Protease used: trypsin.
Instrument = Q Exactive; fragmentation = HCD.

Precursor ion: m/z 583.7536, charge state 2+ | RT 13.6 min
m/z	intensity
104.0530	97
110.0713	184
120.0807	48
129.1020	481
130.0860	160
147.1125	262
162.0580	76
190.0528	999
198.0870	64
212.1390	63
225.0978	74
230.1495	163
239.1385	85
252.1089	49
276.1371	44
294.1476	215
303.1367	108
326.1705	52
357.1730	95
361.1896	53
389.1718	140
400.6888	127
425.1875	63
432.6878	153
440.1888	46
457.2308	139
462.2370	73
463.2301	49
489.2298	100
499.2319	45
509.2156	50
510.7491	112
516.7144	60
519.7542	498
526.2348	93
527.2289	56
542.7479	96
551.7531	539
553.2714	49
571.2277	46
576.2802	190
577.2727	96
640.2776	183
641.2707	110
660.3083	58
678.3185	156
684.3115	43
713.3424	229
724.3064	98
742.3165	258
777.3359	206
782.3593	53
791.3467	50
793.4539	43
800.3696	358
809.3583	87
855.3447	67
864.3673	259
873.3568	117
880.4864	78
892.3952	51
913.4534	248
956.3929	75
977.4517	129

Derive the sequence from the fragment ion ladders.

For the precursor at m/z 583.7536 in charge state 2+, the neutral mass is 1165.493 Da.

With water plus a proton (19.018) as the starting point, the y ladder from the C-terminus reads:
y1 147.1125: +128.0947 = K
y2 294.1476: +147.0351 = M(+15.99)
y3 425.1875: +131.0399 = M
y4 526.2348: +101.0473 = T
y5 640.2776: +114.0428 = N
y6 777.3359: +137.0583 = H
y7 864.3673: +87.0314 = S
y8 977.4517: +113.0844 = L/I
Subtract the last y ion from the whole peptide (MH+): 189.05 = M(+15.99) with the terminal +42.01

b fragments, read from the N-terminus, starting with one proton (1.007):
b1 190.0528: +189.0455 = M(+15.99) with the terminal +42.01
b2 303.1367: +113.0839 = L/I
b4 527.2289: +224.0922 = tentatively H + S, order unknown
b5 641.2707: +114.0418 = N
b6 742.3165: +101.0458 = T
b7 873.3568: +131.0403 = M
Difference between MH+ less water and the last b ion: 275.13 = tentatively F + Q, or K + M(+15.99), order unknown

matched_peptide = [Acetyl]-M[Oxidation]LSHNTMM[Oxidation]K; calculated_mass = 1165.493 Da. The steps do not tell L from I, so the letters chosen there are not shown by the ladders.

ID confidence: very high
Annotated peaks: 147.1125 y1, 294.1476 y2, 425.1875 y3, 526.2348 y4, 640.2776 y5, 777.3359 y6, 389.1718 y6²⁺, 864.3673 y7, 432.6878 y7²⁺, 977.4517 y8, 489.2298 y8²⁺, 190.0528 b1, 303.1367 b2, 527.2289 b4, 641.2707 b5, 742.3165 b6, 873.3568 b7, 129.1020 y1-H2O, 130.0860 y1-NH3, 230.1495 y2-CH4SO, 276.1371 y2-H2O, 361.1896 y3-CH4SO, 462.2370 y4-CH4SO, 576.2802 y5-CH4SO, 713.3424 y6-CH4SO, 357.1730 y6-CH4SO²⁺, 800.3696 y7-CH4SO, 400.6888 y7-CH4SO²⁺, 913.4534 y8-CH4SO, 457.2308 y8-CH4SO²⁺, 239.1385 b2-CH4SO, 326.1705 b3-CH4SO, 463.2301 b4-CH4SO, 509.2156 b4-H2O, 577.2727 b5-CH4SO, 678.3185 b6-CH4SO, 724.3064 b6-H2O, 809.3583 b7-CH4SO, 855.3447 b7-H2O, 956.3929 b8-CH4SO, 162.0580 a1, 499.2319 a4, 551.7531 precursor-CH4SO²⁺, 225.0978 internal-SH, 252.1089 internal-HN, 440.1888 internal-SHNT, 104.0530 imm M, 110.0713 imm H